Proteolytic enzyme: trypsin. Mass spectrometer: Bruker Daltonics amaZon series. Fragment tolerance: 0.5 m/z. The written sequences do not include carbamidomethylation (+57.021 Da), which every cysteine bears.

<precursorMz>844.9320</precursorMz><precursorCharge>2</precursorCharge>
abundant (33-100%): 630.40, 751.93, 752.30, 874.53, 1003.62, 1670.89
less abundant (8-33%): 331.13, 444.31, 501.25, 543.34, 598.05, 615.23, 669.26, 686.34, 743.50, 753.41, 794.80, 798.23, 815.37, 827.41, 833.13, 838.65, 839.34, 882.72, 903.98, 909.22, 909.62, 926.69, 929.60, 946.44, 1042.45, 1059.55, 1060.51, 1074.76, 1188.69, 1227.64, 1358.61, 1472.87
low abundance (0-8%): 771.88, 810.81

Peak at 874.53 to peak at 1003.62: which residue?
Peak-to-peak difference 129.09; matches glutamate (E), residue mass 129.04.

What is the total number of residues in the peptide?
It contains 15 residues.

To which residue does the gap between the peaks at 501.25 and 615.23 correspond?
The spacing comes out at 113.98. That corresponds to asparagine (N), residue mass 114.04.

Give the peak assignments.
y6 at 630.40, y8 at 874.53, y13^2+ at 752.30, y9 at 1003.62, y7 at 743.50, y11 at 1188.69, y3 at 331.13, y4 at 444.31, b11-H2O at 1227.64, b8 at 946.44, y10 at 1074.76, b6-NH3 at 669.26, b6 at 686.34, b12 at 1358.61, b7 at 815.37, y5 at 543.34, b9-NH3 at 1042.45, b9 at 1059.55, b4 at 501.25, b5 at 615.23, b9 iso1 at 1060.51, b14^2+ at 771.88

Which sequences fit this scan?
VSWQNAEMLSVLLAK
Confidence in the match: secure

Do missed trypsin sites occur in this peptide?
It has none.